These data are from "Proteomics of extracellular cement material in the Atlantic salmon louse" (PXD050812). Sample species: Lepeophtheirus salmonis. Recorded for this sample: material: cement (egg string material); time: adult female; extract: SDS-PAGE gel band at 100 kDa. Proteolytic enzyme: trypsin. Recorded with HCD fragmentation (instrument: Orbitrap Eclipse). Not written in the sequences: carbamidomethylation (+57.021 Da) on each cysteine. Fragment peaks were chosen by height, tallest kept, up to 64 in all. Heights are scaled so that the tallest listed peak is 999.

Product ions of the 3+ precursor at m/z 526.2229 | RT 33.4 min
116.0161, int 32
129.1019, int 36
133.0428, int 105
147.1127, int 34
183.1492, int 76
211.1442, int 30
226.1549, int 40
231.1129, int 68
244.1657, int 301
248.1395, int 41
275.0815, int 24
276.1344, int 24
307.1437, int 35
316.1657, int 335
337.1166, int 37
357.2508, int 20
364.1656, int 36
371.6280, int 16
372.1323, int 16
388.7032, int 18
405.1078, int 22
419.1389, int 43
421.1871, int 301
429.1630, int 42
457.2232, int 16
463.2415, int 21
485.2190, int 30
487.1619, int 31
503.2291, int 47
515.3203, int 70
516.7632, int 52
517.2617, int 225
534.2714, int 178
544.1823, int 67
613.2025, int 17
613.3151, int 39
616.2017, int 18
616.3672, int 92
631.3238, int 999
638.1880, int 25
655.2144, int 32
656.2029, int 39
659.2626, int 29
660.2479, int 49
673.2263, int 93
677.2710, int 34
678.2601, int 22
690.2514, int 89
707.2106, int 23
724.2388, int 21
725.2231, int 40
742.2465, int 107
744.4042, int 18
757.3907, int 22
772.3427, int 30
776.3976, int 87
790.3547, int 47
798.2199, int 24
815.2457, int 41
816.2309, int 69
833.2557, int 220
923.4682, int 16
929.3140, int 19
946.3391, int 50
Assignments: y1-H2O = 129.10, imm. C(cam) = 133.04, y1 = 147.11, internal-IP-CO = 183.15, internal-IP = 211.14, internal-NC = 275.08, y2 = 307.14, y6^2 = 316.17, y3 = 364.17, internal-PNC = 372.13, internal-CDE = 405.11, y4 = 421.19, internal-PLGGC = 485.22, internal-PNCD = 487.16, y5 = 534.27, b5 = 544.18, internal-PNCDE = 616.20, y6 = 631.32, b6-H2O = 655.21, b6-NH3 = 656.20, b6 = 673.23, y7 = 744.40, b7-H2O = 815.25, b7-NH3 = 816.23, b7 = 833.26, b8-NH3 = 929.31, b8 = 946.34
Leading candidate: GPNCDECIPLGGCK, 99%
Mods: only the fixed ones | Mass error: -0.7 ppm | Matched intensity: 61% | Backbone bonds with an ion: 9 of 13 | Precursor neutral mass: 1575.647 Da | Peptide ends: one end was not made by the enzyme | Order not fixed by the main ion series: G1-D5